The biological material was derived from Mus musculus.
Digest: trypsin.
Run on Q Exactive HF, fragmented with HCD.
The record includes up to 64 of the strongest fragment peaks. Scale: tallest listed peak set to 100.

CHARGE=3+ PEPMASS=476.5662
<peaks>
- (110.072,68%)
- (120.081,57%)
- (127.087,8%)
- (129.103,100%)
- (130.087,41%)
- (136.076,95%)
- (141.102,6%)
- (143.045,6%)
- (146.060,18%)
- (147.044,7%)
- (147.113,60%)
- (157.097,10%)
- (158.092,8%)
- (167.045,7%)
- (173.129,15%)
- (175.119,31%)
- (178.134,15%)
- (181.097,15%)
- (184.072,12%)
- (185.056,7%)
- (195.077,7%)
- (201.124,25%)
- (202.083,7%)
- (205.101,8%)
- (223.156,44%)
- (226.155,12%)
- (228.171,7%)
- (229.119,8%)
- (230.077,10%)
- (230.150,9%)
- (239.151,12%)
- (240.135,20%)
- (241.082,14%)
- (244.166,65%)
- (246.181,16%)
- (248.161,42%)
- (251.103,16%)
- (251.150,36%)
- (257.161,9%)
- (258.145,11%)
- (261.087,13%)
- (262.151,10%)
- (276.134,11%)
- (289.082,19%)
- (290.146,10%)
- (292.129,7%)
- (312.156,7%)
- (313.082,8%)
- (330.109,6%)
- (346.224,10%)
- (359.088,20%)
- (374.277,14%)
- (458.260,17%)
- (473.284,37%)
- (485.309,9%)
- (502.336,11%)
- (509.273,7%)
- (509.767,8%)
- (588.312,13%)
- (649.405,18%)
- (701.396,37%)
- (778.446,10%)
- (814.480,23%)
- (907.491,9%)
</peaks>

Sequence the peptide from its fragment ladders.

The precursor's neutral mass is 1426.677 Da, given m/z 476.5662 and charge 3+.

y series, read from the C-terminus, starting from water plus a proton (19.018):
y1 147.113: +128.095 = K
y2 246.181: +99.068 = V
y3 374.277: +128.096 = K
y4 502.336: +128.059 = Q
y5 649.405: +147.069 = F
y6 778.446: +129.041 = E
y7 907.491: +129.045 = E
Last y ion to MH+: 520.19 = a stretch of undetermined residues

From these steps alone: [520.19]EEFQKVK.

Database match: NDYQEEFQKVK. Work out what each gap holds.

520.19: NDYQ, 520.192 by calculation
Total: 1426.673 Da calculated, 1426.677 Da from the precursor.

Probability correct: 0.99
Interpreted peaks: {"120.081": "imm. F", "129.103": "y1-H2O", "130.087": "y1-NH3", "136.076": "imm. Y", "147.113": "y1", "202.083": "a2", "228.171": "y2-H2O", "230.077": "b2", "246.181": "y2", "374.277": "y3", "485.309": "y4-NH3", "502.336": "y4", "509.273": "y8-H2O^2", "509.767": "y8-NH3^2", "649.405": "y5", "778.446": "y6", "907.491": "y7"}